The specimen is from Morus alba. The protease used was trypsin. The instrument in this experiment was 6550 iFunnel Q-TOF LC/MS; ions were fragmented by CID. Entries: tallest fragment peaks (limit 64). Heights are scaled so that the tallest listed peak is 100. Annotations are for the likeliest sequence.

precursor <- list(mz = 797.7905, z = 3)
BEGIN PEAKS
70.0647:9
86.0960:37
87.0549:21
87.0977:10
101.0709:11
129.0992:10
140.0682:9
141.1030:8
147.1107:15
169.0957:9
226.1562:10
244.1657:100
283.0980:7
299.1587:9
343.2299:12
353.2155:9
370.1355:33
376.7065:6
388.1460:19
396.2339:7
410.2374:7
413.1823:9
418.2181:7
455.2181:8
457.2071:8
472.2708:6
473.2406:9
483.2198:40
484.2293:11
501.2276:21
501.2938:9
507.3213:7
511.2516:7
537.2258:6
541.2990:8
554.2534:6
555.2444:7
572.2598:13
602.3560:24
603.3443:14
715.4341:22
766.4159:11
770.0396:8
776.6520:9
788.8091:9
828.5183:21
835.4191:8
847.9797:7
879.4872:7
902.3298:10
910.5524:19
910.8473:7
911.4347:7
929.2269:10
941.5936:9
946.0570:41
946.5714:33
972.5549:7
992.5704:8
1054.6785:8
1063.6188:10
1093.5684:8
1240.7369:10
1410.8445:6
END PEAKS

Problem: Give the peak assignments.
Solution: y1 +K at 147.1107 | y2 +P at 244.1657 | y3 +V at 343.2299 | y5 +SA at 501.2938 | y6 +T at 602.3560 | y7 +L at 715.4341 | y8 +I at 828.5183 | y9 +I at 941.5936 | y10 +L at 1054.6785 | y12 +DA at 1240.7369 | y14 +GI at 1410.8445 | y18(2+) at 910.5524 | y19(2+) +A at 946.0570 | b4 at 388.1460 | b5 +I at 501.2276 | b6 +A at 572.2598 | b3-H2O at 283.0980 | b4-H2O at 370.1355 | b5-H2O at 483.2198 | b6-H2O at 554.2534 | b6-NH3 at 555.2444 | b9-H2O at 835.4191 | internal-AP at 169.0957 | internal-IAPA at 353.2155 | internal-PAIQ at 410.2374 | immonium P at 70.0647 | immonium L/I at 86.0960 | immonium N at 87.0549 | immonium Q at 101.0709

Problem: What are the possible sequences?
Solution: DANSIAPAIQGIDALIILTSAVPK (confident)

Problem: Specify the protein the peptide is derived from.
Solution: NAD(P)-binding domain-containing protein (L484_021269, W9SIH0, Morus notabilis), residues 129 to 152.

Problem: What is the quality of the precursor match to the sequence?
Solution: Taking 797.7880 as the calculated m/z, the error equals +3.2 ppm.

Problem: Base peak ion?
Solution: m/z: 244.1657 | Ion: y2 | Description: the last 2 residues (PK), charge 1+

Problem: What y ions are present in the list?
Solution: y1, y2, y3, y5, y6, y7, y8, y9, y10, y12, y14, y18 and y19.